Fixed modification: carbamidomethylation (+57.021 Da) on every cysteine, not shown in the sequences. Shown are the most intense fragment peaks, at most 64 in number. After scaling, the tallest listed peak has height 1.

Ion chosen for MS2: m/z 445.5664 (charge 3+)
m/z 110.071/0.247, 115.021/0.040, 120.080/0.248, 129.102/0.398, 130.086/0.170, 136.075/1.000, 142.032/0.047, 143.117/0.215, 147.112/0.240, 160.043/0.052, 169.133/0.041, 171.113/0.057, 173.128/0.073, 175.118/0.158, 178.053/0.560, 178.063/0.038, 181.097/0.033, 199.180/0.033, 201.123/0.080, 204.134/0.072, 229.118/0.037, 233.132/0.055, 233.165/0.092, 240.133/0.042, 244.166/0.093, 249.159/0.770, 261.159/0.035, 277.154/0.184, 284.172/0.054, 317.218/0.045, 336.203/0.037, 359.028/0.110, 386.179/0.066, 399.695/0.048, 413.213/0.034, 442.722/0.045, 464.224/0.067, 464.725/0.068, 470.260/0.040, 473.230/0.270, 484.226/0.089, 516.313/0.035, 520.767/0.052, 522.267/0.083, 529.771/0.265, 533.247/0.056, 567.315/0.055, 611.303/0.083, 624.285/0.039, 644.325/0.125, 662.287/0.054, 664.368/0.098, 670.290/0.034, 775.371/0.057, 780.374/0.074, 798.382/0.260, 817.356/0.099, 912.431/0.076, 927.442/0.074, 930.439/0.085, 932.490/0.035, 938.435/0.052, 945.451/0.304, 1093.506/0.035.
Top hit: LYIFGGRDEHK (confidence 0.99)
Mods: none
Theoretical neutral mass: 1333.6779 Da
Matched intensity: 62%
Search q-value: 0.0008
Neutral mass: 1333.677 Da
Stretches of unproven order: G5-D8
Ions assigned: {"imm(H)": 110.071, "imm(F)": 120.080, "y1-H2O": 129.102, "y1-NH3": 130.086, "imm(Y)": 136.075, "y1": 147.112, "internal IF-CO": 233.165, "a2": 249.159, "internal IF": 261.159, "b2": 277.154, "y2": 284.172, "internal GGRD": 386.179, "y7++": 399.695, "y3": 413.213, "y8-H2O++": 464.224, "y8-H2O++ iso1": 464.725, "y8++": 473.230, "y9-H2O++": 520.767, "y9++": 529.771, "y10++": 611.303, "y7-H2O": 780.374, "y7": 798.382, "y8-H2O": 927.442, "y8": 945.451}

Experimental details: Sample details: organism: Brassica napus; material: rapeseed protein isolate; extract: alkaline extraction, acid precipitation, soluble at pH 7.2, ultrafiltration 3 kDa. The proteins were cleaved with trypsin. The instrument was Orbitrap Exploris 480, and the fragmentation method was HCD.